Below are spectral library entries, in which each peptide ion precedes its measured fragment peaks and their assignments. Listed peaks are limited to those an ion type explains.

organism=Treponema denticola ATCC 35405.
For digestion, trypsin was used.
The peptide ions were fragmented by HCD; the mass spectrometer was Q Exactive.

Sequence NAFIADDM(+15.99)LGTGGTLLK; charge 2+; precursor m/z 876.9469
* 120.081	100 "imm F"
* 129.103	26 "y1-18"
* 130.087	16 "y1-17"
* 141.066	11 "GT-18 internal"
* 143.118	4 "LG-28 internal"
* 147.113	24 "y1"
* 158.093	25 "a2"
* 159.077	5 "GT internal"
* 169.061	4 "b2-17"
* 171.113	6 "LG internal"
* 186.088	32 "b2"
* 187.072	8 "AD internal"
* 215.139	4 "TL internal"
* 219.113	4 "AF internal"
* 233.165	16 "FI-28 internal"
* 260.197	8 "y2"
* 261.160	7 "FI internal"
* 305.161	4 "a3"
* 315.145	9 "b3-18"
* 316.130	11 "b3-17"
* 333.156	77 "b3"
* 373.282	5 "y3"
* 474.329	4 "y4"
* 531.352	5 "y5"
* 588.373	11 "y6"
* 689.427	6 "y7"
* 746.443	17 "y8"
* 859.529	7 "y9"
* 942.569	5 "y10-64"
* 1057.595	5 "y11-64"
* 1172.621	6 "y12-64"
* 1243.655	16 "y13-64"
* 1307.655	6 "y13"
* 1356.740	5 "y14-64"
Assignment confidence: 0.99

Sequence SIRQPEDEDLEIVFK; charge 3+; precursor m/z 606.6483
* 120.081	75 "imm F"
* 129.102	100 "y1-18"
* 130.086	30 "y1-17"
* 147.113	44 "y1"
* 173.129	63 "a2"
* 197.129	7 "y3(2+)"
* 201.124	31 "b2"
* 277.155	9 "y2-17"
* 294.181	33 "y2"
* 342.201	7 "EIV internal"
* 357.225	20 "b3"
* 358.161	12 "EDL internal"
* 360.103	8 "DED internal"
* 393.250	16 "y3"
* 457.290	9 "a4"
* 485.286	28 "b4"
* 506.334	7 "y4"
* 635.380	8 "y5"
* 711.383	9 "b6"
* 826.404	16 "b7"
* 1070.482	10 "b9"
Assignment confidence: 0.99

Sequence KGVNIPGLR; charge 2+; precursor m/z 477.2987
* 127.087	4 "PG-28 internal"
* 129.102	95 "GV-28 internal"
* 155.081	10 "PG internal"
* 157.098	6 "GV internal"
* 158.092	12 "y1-17"
* 168.114	8 "b2-18"
* 169.097	15 "b2-17"
* 175.119	49 "y1"
* 186.124	13 "b2"
* 200.139	8 "NI-28 internal"
* 214.119	11 "VN internal"
* 228.136	4 "NI internal"
* 257.197	6 "a3"
* 267.182	11 "b3-18"
* 268.165	17 "b3-17"
* 271.141	20 "GVN internal"
* 285.192	17 "b3"
* 288.203	4 "y2"
* 328.199	5 "y3-17"
* 345.224	5 "y3"
* 382.205	15 "b4-17"
* 425.251	56 "y4-17"
* 442.278	93 "y4"
* 495.294	4 "b5-17"
* 555.362	20 "y5"
* 652.379	8 "y6-17"
* 669.405	54 "y6"
* 768.473	26 "y7"
* 825.495	100 "y8"
Assignment confidence: 0.99

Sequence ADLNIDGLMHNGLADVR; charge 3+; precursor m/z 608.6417
* 143.118	5 "GL-28 internal"
* 158.093	3 "y1-17"
* 159.077	8 "a2"
* 171.113	3 "GL internal"
* 175.119	19 "y1"
* 187.072	11 "b2"
* 200.140	13 "LN-28 internal"
* 201.124	14 "DL-28 internal"
* 228.135	18 "LN internal"
* 229.118	6 "DL internal"
* 252.109	5 "HN internal"
* 257.161	5 "y2-17"
* 269.107	5 "MH internal"
* 274.188	100 "y2"
* 286.140	13 "IDG internal"
* 300.155	4 "b3"
* 343.162	4 "DLN internal"
* 383.150	3 "MHN internal"
* 397.170	3 "b4-17"
* 400.182	4 "NIDG internal"
* 414.197	3 "b4"
* 441.234	8 "y8(2+)"
* 506.755	2 "y9(2+)"
* 591.806	3 "y11(2+)"
* 630.358	13 "y6"
* 649.319	3 "y12(2+)"
* 727.378	4 "y7-17"
* 744.401	21 "y7"
* 881.460	18 "y8"
* 1012.501	10 "y9"
* 1182.597	3 "y11"
* 1297.633	4 "y12"
Assignment confidence: 0.99

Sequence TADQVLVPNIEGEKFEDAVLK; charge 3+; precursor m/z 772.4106
* 120.081	16 "imm F"
* 129.102	53 "y1-18"
* 130.086	28 "y1-17"
* 145.097	100 "a2"
* 147.113	48 "y1"
* 173.092	81 "b2"
* 242.187	10 "y2-18"
* 260.197	52 "y2"
* 270.109	10 "b3-18"
* 288.119	42 "b3"
* 311.171	8 "VPN internal"
* 315.130	20 "ADQ internal"
* 325.187	38 "PNI internal"
* 341.219	9 "QVL internal"
* 343.162	44 "DQV internal"
* 398.166	9 "b4-18"
* 416.178	30 "b4"
* 430.303	22 "y4"
* 454.230	23 "PNIE internal"
* 456.245	9 "DQVL internal"
* 497.236	8 "b5-18"
* 515.247	13 "b5"
* 545.332	8 "y5"
* 640.294	15 "PNIEGE internal"
* 746.391	8 "y13(2+)"
* 794.915	61 "y14(2+)"
* 821.442	16 "y7"
* 949.545	11 "y8"
* 1135.602	25 "y10"
* 1264.646	20 "y11"
* 1588.829	20 "y14"
Assignment confidence: 0.99